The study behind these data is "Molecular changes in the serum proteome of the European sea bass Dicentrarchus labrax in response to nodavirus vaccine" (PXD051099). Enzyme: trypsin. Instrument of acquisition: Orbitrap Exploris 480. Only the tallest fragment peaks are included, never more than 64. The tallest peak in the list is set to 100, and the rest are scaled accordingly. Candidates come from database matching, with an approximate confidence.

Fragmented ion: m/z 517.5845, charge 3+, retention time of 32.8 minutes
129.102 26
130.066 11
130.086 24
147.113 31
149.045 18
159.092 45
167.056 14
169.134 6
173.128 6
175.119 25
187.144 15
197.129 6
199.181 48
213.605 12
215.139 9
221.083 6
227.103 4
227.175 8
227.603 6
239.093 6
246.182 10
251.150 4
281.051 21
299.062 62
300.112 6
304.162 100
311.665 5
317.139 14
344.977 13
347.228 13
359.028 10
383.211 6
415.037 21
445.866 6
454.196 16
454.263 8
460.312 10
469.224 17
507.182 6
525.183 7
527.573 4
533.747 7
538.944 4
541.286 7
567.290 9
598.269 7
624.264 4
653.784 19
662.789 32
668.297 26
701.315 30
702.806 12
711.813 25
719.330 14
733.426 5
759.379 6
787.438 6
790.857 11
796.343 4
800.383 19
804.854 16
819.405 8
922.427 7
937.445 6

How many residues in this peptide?
Residues: 13.

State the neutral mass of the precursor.
First m/z − 1.00728, then × 3: 1549.732 Da.

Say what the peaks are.
175.119 y1
383.211 y3
541.286 y5
701.315 y6
800.383 y7
937.445 y8
469.224 y8^2
533.747 y9^2
598.269 y10^2
662.789 y11^2
719.330 y12^2
227.175 b2
653.784 y11-18^2
199.181 a2

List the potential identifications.
LIEEEHVC[Carbamidomethyl]SAAHR 99%

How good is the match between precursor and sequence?
By calculation the m/z is 517.5842, which means an error of +0.6 ppm.

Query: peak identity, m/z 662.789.
m/z 662.789 is due to y11^2, that is, the last 11 residues (EEEHVCSAAHR), charge 2+.